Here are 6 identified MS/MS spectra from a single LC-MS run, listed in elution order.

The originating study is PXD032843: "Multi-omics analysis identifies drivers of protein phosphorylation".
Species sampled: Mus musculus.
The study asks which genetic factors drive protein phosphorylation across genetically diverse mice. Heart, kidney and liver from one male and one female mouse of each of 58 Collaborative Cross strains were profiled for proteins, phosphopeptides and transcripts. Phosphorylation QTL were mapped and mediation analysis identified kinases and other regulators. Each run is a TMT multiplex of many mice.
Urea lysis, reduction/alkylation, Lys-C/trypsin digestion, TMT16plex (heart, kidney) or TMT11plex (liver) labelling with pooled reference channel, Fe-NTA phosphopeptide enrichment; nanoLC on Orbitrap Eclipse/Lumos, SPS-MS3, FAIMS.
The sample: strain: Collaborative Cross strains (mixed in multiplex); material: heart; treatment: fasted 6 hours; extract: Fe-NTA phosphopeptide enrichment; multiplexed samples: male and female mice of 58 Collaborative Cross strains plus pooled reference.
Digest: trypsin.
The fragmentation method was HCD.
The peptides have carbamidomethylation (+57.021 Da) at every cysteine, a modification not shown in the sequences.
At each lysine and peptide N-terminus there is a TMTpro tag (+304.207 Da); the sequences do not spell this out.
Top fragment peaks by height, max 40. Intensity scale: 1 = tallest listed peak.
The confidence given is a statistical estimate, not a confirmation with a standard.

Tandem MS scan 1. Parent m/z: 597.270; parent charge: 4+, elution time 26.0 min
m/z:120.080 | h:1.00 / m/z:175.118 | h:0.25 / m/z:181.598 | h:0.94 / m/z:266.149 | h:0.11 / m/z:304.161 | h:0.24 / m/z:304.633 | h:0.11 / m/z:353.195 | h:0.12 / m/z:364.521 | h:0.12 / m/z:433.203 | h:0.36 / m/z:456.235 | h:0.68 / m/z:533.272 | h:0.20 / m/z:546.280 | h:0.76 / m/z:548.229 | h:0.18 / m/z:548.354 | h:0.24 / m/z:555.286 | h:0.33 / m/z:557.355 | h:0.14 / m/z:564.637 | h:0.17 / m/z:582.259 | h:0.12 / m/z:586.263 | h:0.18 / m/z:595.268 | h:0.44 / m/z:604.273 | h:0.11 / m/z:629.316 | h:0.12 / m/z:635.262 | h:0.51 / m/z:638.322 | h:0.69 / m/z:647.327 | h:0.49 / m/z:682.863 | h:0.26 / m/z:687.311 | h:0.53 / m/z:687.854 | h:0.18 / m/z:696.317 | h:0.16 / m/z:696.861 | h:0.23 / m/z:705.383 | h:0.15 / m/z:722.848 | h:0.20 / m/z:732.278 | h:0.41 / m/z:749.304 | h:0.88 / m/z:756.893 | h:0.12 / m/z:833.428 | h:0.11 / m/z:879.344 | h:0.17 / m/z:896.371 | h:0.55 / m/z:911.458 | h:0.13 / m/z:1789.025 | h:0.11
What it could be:
* ERDHS(+79.97)PTPSVFNSDEER, probability 0.99
Labelled peaks:
m/z:120.080 | h:1.00 | annotation:Imm-F / m/z:175.118 | h:0.25 | annotation:y1 / m/z:181.598 | h:0.94 | annotation:unknown / m/z:266.149 | h:0.11 | annotation:unknown / m/z:304.161 | h:0.24 | annotation:y2 / m/z:304.633 | h:0.11 | annotation:unknown / m/z:353.195 | h:0.12 | annotation:b3²⁺ / m/z:364.521 | h:0.12 | annotation:unknown / m/z:433.203 | h:0.36 | annotation:y3 / m/z:456.235 | h:0.68 | annotation:b5-H3PO4²⁺ / m/z:533.272 | h:0.20 | annotation:unknown / m/z:546.280 | h:0.76 | annotation:unknown / m/z:548.229 | h:0.18 | annotation:y4 / m/z:548.354 | h:0.24 | annotation:unknown / m/z:555.286 | h:0.33 | annotation:b7-H3PO4²⁺ / m/z:557.355 | h:0.14 | annotation:unknown / m/z:564.637 | h:0.17 | annotation:unknown / m/z:582.259 | h:0.12 | annotation:unknown / m/z:586.263 | h:0.18 | annotation:unknown / m/z:595.268 | h:0.44 | annotation:b7-H2O²⁺ / m/z:604.273 | h:0.11 | annotation:b7²⁺ / m/z:629.316 | h:0.12 | annotation:unknown / m/z:635.262 | h:0.51 | annotation:y5 / m/z:638.322 | h:0.69 | annotation:unknown / m/z:647.327 | h:0.49 | annotation:b9-H3PO4²⁺ / m/z:682.863 | h:0.26 | annotation:unknown / m/z:687.311 | h:0.53 | annotation:b9-H2O²⁺ / m/z:687.854 | h:0.18 | annotation:unknown / m/z:696.317 | h:0.16 | annotation:b9²⁺ / m/z:696.861 | h:0.23 | annotation:b10-H3PO4²⁺ / m/z:705.383 | h:0.15 | annotation:b3 / m/z:722.848 | h:0.20 | annotation:unknown / m/z:732.278 | h:0.41 | annotation:y6-NH3 / m/z:749.304 | h:0.88 | annotation:y6 / m/z:756.893 | h:0.12 | annotation:unknown / m/z:833.428 | h:0.11 | annotation:unknown / m/z:879.344 | h:0.17 | annotation:y7-NH3 / m/z:896.371 | h:0.55 | annotation:y7 / m/z:911.458 | h:0.13 | annotation:b5-H3PO4 / m/z:1789.025 | h:0.11 | annotation:unknown

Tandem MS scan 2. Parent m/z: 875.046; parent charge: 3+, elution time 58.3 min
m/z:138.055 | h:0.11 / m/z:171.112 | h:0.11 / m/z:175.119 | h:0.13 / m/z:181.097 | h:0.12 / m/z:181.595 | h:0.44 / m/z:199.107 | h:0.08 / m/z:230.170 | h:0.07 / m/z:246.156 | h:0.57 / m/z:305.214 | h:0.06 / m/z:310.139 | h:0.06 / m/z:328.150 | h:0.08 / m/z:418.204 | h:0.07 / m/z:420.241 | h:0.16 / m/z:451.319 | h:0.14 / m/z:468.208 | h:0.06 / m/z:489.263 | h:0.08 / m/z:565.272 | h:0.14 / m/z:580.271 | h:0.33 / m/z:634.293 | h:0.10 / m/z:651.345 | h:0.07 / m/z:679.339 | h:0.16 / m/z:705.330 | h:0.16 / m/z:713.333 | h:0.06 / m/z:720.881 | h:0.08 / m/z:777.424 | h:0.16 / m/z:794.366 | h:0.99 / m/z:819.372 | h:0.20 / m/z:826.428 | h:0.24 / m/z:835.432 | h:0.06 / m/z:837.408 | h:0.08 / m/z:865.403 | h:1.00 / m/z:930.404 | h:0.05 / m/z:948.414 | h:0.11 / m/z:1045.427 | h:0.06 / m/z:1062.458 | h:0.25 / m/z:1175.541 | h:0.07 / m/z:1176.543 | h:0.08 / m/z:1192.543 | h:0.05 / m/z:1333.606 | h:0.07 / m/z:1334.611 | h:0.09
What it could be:
* DCVDAPTEGTLNENAS(+79.97)FGDAR, probability 0.99
Labelled peaks:
m/z:138.055 | h:0.11 | annotation:unknown / m/z:171.112 | h:0.11 | annotation:internal PT-CO / m/z:175.119 | h:0.13 | annotation:y1 / m/z:181.097 | h:0.12 | annotation:y3²⁺ / m/z:181.595 | h:0.44 | annotation:unknown / m/z:199.107 | h:0.08 | annotation:internal PT / m/z:230.170 | h:0.07 | annotation:unknown / m/z:246.156 | h:0.57 | annotation:y2 / m/z:305.214 | h:0.06 | annotation:intact tag / m/z:310.139 | h:0.06 | annotation:internal PTE-H2O / m/z:328.150 | h:0.08 | annotation:internal PTE / m/z:418.204 | h:0.07 | annotation:y4 / m/z:420.241 | h:0.16 | annotation:b1 / m/z:451.319 | h:0.14 | annotation:unknown / m/z:468.208 | h:0.06 | annotation:unknown / m/z:489.263 | h:0.08 | annotation:unknown / m/z:565.272 | h:0.14 | annotation:y5 / m/z:580.271 | h:0.33 | annotation:b2 / m/z:634.293 | h:0.10 | annotation:y6-H3PO4 / m/z:651.345 | h:0.07 | annotation:a3 / m/z:679.339 | h:0.16 | annotation:b3 / m/z:705.330 | h:0.16 | annotation:y7-H3PO4 / m/z:713.333 | h:0.06 | annotation:unknown / m/z:720.881 | h:0.08 | annotation:unknown / m/z:777.424 | h:0.16 | annotation:unknown / m/z:794.366 | h:0.99 | annotation:b4 / m/z:819.372 | h:0.20 | annotation:y8-H3PO4 / m/z:826.428 | h:0.24 | annotation:unknown / m/z:835.432 | h:0.06 | annotation:unknown / m/z:837.408 | h:0.08 | annotation:a5 / m/z:865.403 | h:1.00 | annotation:b5 / m/z:930.404 | h:0.05 | annotation:unknown / m/z:948.414 | h:0.11 | annotation:y9-H3PO4 / m/z:1045.427 | h:0.06 | annotation:unknown / m/z:1062.458 | h:0.25 | annotation:y10-H3PO4 / m/z:1175.541 | h:0.07 | annotation:y11-H3PO4 / m/z:1176.543 | h:0.08 | annotation:y11-H3PO4 13C / m/z:1192.543 | h:0.05 | annotation:b8 / m/z:1333.606 | h:0.07 | annotation:y13-H3PO4 / m/z:1334.611 | h:0.09 | annotation:y13-H3PO4 13C

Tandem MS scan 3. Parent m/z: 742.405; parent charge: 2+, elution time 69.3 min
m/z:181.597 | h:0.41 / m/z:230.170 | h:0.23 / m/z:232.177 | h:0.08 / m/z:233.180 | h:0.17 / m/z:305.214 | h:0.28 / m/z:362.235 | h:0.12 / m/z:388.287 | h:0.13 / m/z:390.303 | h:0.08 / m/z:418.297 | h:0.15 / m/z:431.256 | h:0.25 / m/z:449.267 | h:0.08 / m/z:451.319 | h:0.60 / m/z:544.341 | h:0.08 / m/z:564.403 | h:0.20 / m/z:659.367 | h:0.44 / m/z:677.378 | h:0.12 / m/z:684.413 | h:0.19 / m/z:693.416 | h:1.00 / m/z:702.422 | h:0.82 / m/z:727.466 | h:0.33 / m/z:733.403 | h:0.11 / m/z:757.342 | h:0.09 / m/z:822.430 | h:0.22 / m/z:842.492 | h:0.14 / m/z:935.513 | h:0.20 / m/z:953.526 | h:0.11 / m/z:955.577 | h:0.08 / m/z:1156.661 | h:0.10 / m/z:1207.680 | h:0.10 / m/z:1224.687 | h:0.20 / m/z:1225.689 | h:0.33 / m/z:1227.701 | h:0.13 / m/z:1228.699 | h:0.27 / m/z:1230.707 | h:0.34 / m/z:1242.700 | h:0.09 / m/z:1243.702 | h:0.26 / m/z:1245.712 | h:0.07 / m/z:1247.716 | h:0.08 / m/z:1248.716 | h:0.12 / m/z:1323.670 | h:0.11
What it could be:
* GS(+79.97)LDYLK, probability 0.99
Labelled peaks:
m/z:181.597 | h:0.41 | annotation:unknown / m/z:230.170 | h:0.23 | annotation:unknown / m/z:232.177 | h:0.08 | annotation:unknown / m/z:233.180 | h:0.17 | annotation:unknown / m/z:305.214 | h:0.28 | annotation:intact tag / m/z:362.235 | h:0.12 | annotation:b1 / m/z:388.287 | h:0.13 | annotation:unknown / m/z:390.303 | h:0.08 | annotation:unknown / m/z:418.297 | h:0.15 | annotation:unknown / m/z:431.256 | h:0.25 | annotation:b2-H3PO4 / m/z:449.267 | h:0.08 | annotation:unknown / m/z:451.319 | h:0.60 | annotation:y1 / m/z:544.341 | h:0.08 | annotation:b3-H3PO4 / m/z:564.403 | h:0.20 | annotation:y2 / m/z:659.367 | h:0.44 | annotation:b4-H3PO4 / m/z:677.378 | h:0.12 | annotation:unknown / m/z:684.413 | h:0.19 | annotation:unknown / m/z:693.416 | h:1.00 | annotation:parent-H3PO4²⁺ / m/z:702.422 | h:0.82 | annotation:unknown / m/z:727.466 | h:0.33 | annotation:y3 / m/z:733.403 | h:0.11 | annotation:parent-H2O²⁺ / m/z:757.342 | h:0.09 | annotation:b4 / m/z:822.430 | h:0.22 | annotation:b5-H3PO4 / m/z:842.492 | h:0.14 | annotation:y4 / m/z:935.513 | h:0.20 | annotation:b6-H3PO4 / m/z:953.526 | h:0.11 | annotation:unknown / m/z:955.577 | h:0.08 | annotation:y5 / m/z:1156.661 | h:0.10 | annotation:unknown / m/z:1207.680 | h:0.10 | annotation:unknown / m/z:1224.687 | h:0.20 | annotation:unknown / m/z:1225.689 | h:0.33 | annotation:unknown / m/z:1227.701 | h:0.13 | annotation:unknown / m/z:1228.699 | h:0.27 | annotation:unknown / m/z:1230.707 | h:0.34 | annotation:unknown / m/z:1242.700 | h:0.09 | annotation:unknown / m/z:1243.702 | h:0.26 | annotation:unknown / m/z:1245.712 | h:0.07 | annotation:unknown / m/z:1247.716 | h:0.08 | annotation:unknown / m/z:1248.716 | h:0.12 | annotation:unknown / m/z:1323.670 | h:0.11 | annotation:unknown

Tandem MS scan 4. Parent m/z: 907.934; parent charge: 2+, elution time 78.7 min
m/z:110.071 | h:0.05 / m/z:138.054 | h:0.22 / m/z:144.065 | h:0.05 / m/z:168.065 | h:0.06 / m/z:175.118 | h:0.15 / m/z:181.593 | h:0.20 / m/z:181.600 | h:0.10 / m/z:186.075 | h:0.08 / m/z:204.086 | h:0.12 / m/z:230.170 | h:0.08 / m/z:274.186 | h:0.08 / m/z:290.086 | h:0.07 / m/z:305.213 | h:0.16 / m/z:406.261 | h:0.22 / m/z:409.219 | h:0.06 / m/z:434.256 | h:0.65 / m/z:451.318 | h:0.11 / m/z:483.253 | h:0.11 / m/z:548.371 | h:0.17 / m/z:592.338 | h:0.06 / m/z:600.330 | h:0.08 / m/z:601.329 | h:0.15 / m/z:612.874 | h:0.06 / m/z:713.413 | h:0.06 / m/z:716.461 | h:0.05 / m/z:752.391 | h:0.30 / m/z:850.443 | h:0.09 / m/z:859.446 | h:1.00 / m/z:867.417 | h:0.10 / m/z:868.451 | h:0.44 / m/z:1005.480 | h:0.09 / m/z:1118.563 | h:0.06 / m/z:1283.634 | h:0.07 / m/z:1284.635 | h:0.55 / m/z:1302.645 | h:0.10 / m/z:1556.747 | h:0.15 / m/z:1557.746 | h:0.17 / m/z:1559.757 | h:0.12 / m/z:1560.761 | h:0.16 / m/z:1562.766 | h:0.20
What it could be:
* EPS(+79.97)LHDLTEFSR, probability 0.99
Labelled peaks:
m/z:110.071 | h:0.05 | annotation:Imm-H / m/z:138.054 | h:0.22 | annotation:unknown / m/z:144.065 | h:0.05 | annotation:unknown / m/z:168.065 | h:0.06 | annotation:unknown / m/z:175.118 | h:0.15 | annotation:y1 / m/z:181.593 | h:0.20 | annotation:unknown / m/z:181.600 | h:0.10 | annotation:unknown / m/z:186.075 | h:0.08 | annotation:unknown / m/z:204.086 | h:0.12 | annotation:unknown / m/z:230.170 | h:0.08 | annotation:unknown / m/z:274.186 | h:0.08 | annotation:unknown / m/z:290.086 | h:0.07 | annotation:unknown / m/z:305.213 | h:0.16 | annotation:intact tag / m/z:406.261 | h:0.22 | annotation:a1 / m/z:409.219 | h:0.06 | annotation:y3 / m/z:434.256 | h:0.65 | annotation:b1 / m/z:451.318 | h:0.11 | annotation:unknown / m/z:483.253 | h:0.11 | annotation:b6-H3PO4²⁺ / m/z:548.371 | h:0.17 | annotation:unknown / m/z:592.338 | h:0.06 | annotation:unknown / m/z:600.330 | h:0.08 | annotation:b3-H3PO4 / m/z:601.329 | h:0.15 | annotation:unknown / m/z:612.874 | h:0.06 | annotation:unknown / m/z:713.413 | h:0.06 | annotation:b4-H3PO4 / m/z:716.461 | h:0.05 | annotation:unknown / m/z:752.391 | h:0.30 | annotation:y6 / m/z:850.443 | h:0.09 | annotation:unknown / m/z:859.446 | h:1.00 | annotation:unknown / m/z:867.417 | h:0.10 | annotation:y7 / m/z:868.451 | h:0.44 | annotation:unknown / m/z:1005.480 | h:0.09 | annotation:unknown / m/z:1118.563 | h:0.06 | annotation:unknown / m/z:1283.634 | h:0.07 | annotation:y11-H3PO4 / m/z:1284.635 | h:0.55 | annotation:unknown / m/z:1302.645 | h:0.10 | annotation:unknown / m/z:1556.747 | h:0.15 | annotation:unknown / m/z:1557.746 | h:0.17 | annotation:unknown / m/z:1559.757 | h:0.12 | annotation:unknown / m/z:1560.761 | h:0.16 | annotation:unknown / m/z:1562.766 | h:0.20 | annotation:unknown

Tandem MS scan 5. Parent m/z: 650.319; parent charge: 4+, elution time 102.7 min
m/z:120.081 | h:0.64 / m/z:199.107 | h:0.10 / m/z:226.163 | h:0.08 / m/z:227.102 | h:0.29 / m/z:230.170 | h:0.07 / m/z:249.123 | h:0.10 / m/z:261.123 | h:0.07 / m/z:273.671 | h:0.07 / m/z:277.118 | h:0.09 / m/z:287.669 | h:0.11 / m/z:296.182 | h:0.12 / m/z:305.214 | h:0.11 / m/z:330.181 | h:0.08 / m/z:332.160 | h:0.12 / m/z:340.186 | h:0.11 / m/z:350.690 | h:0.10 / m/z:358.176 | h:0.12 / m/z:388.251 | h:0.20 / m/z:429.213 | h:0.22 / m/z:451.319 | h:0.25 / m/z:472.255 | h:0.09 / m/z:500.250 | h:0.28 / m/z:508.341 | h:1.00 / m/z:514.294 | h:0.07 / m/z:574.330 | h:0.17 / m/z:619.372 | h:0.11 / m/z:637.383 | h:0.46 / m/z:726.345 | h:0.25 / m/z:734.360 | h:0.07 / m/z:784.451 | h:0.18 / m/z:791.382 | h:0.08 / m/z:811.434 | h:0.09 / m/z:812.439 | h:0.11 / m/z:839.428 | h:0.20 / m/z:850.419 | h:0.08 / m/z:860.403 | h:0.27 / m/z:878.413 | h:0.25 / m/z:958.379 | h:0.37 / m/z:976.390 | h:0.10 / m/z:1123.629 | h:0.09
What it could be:
* T(+79.97)WCGSPPYAAPELFEGK, probability 0.99
Labelled peaks:
m/z:120.081 | h:0.64 | annotation:Imm-F / m/z:199.107 | h:0.10 | annotation:internal PE-CO / m/z:226.163 | h:0.08 | annotation:y1²⁺ / m/z:227.102 | h:0.29 | annotation:internal PE / m/z:230.170 | h:0.07 | annotation:unknown / m/z:249.123 | h:0.10 | annotation:internal FE-CO / m/z:261.123 | h:0.07 | annotation:internal PY / m/z:273.671 | h:0.07 | annotation:unknown / m/z:277.118 | h:0.09 | annotation:internal FE / m/z:287.669 | h:0.11 | annotation:unknown / m/z:296.182 | h:0.12 | annotation:unknown / m/z:305.214 | h:0.11 | annotation:intact tag / m/z:330.181 | h:0.08 | annotation:unknown / m/z:332.160 | h:0.12 | annotation:internal PYA / m/z:340.186 | h:0.11 | annotation:internal PEL / m/z:350.690 | h:0.10 | annotation:unknown / m/z:358.176 | h:0.12 | annotation:internal PPY / m/z:388.251 | h:0.20 | annotation:unknown / m/z:429.213 | h:0.22 | annotation:internal PPYA / m/z:451.319 | h:0.25 | annotation:y1 / m/z:472.255 | h:0.09 | annotation:unknown / m/z:500.250 | h:0.28 | annotation:internal PPYAA / m/z:508.341 | h:1.00 | annotation:y2 / m/z:514.294 | h:0.07 | annotation:unknown / m/z:574.330 | h:0.17 | annotation:b2-H3PO4 / m/z:619.372 | h:0.11 | annotation:y3-H2O / m/z:637.383 | h:0.46 | annotation:y3 / m/z:726.345 | h:0.25 | annotation:unknown / m/z:734.360 | h:0.07 | annotation:b3-H3PO4 / m/z:784.451 | h:0.18 | annotation:y4 / m/z:791.382 | h:0.08 | annotation:b4-H3PO4 / m/z:811.434 | h:0.09 | annotation:unknown / m/z:812.439 | h:0.11 | annotation:unknown / m/z:839.428 | h:0.20 | annotation:unknown / m/z:850.419 | h:0.08 | annotation:unknown / m/z:860.403 | h:0.27 | annotation:unknown / m/z:878.413 | h:0.25 | annotation:b5-H3PO4 / m/z:958.379 | h:0.37 | annotation:b5-H2O / m/z:976.390 | h:0.10 | annotation:b5 / m/z:1123.629 | h:0.09 | annotation:y7

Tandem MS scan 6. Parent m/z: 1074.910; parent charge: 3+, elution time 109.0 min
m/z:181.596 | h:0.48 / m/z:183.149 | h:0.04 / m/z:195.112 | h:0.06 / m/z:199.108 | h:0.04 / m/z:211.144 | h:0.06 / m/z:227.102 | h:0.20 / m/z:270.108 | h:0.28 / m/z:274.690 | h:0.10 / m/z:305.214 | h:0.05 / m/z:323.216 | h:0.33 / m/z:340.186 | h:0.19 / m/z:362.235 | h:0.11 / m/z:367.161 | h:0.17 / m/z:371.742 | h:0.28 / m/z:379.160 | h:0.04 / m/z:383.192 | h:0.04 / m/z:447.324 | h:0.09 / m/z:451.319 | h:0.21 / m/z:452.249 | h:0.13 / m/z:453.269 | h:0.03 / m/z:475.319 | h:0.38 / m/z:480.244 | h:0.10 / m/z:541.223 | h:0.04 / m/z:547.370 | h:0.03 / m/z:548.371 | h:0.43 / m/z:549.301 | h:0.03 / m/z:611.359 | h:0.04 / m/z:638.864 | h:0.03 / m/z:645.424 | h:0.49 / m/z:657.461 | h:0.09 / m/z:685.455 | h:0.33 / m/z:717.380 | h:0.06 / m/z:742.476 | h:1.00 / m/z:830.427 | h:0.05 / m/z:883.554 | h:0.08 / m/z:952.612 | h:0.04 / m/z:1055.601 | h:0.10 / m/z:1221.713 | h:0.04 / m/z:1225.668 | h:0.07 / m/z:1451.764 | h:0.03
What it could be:
* GIPLPTGDTS(+79.97)PEPELLPGDPLPPPK, probability 0.85
* GIPLPTGDT(+79.97)SPEPELLPGDPLPPPK, probability 0.15
Localization is not certain.
Labelled peaks, taking the likeliest candidate:
m/z:181.596 | h:0.48 | annotation:unknown / m/z:183.149 | h:0.04 | annotation:internal IP-CO / m/z:195.112 | h:0.06 | annotation:internal PP / m/z:199.108 | h:0.04 | annotation:internal PT / m/z:211.144 | h:0.06 | annotation:internal IP / m/z:227.102 | h:0.20 | annotation:internal PE / m/z:270.108 | h:0.28 | annotation:internal PGD / m/z:274.690 | h:0.10 | annotation:y2²⁺ / m/z:305.214 | h:0.05 | annotation:intact tag / m/z:323.216 | h:0.33 | annotation:y3²⁺ / m/z:340.186 | h:0.19 | annotation:internal PEL / m/z:362.235 | h:0.11 | annotation:b1 / m/z:367.161 | h:0.17 | annotation:internal PGDP / m/z:371.742 | h:0.28 | annotation:y4²⁺ / m/z:379.160 | h:0.04 | annotation:unknown / m/z:383.192 | h:0.04 | annotation:internal LPGD / m/z:447.324 | h:0.09 | annotation:a2 / m/z:451.319 | h:0.21 | annotation:y1 / m/z:452.249 | h:0.13 | annotation:unknown / m/z:453.269 | h:0.03 | annotation:internal PELL / m/z:475.319 | h:0.38 | annotation:b2 / m/z:480.244 | h:0.10 | annotation:internal PGDPL / m/z:541.223 | h:0.04 | annotation:unknown / m/z:547.370 | h:0.03 | annotation:unknown / m/z:548.371 | h:0.43 | annotation:y2 / m/z:549.301 | h:0.03 | annotation:unknown / m/z:611.359 | h:0.04 | annotation:y9²⁺ / m/z:638.864 | h:0.03 | annotation:unknown / m/z:645.424 | h:0.49 | annotation:y3 / m/z:657.461 | h:0.09 | annotation:a4 / m/z:685.455 | h:0.33 | annotation:b4 / m/z:717.380 | h:0.06 | annotation:unknown / m/z:742.476 | h:1.00 | annotation:y4 / m/z:830.427 | h:0.05 | annotation:unknown / m/z:883.554 | h:0.08 | annotation:b6 / m/z:952.612 | h:0.04 | annotation:y6 / m/z:1055.601 | h:0.10 | annotation:b8 / m/z:1221.713 | h:0.04 | annotation:y9 / m/z:1225.668 | h:0.07 | annotation:b10-H3PO4 / m/z:1451.764 | h:0.03 | annotation:b12-H3PO4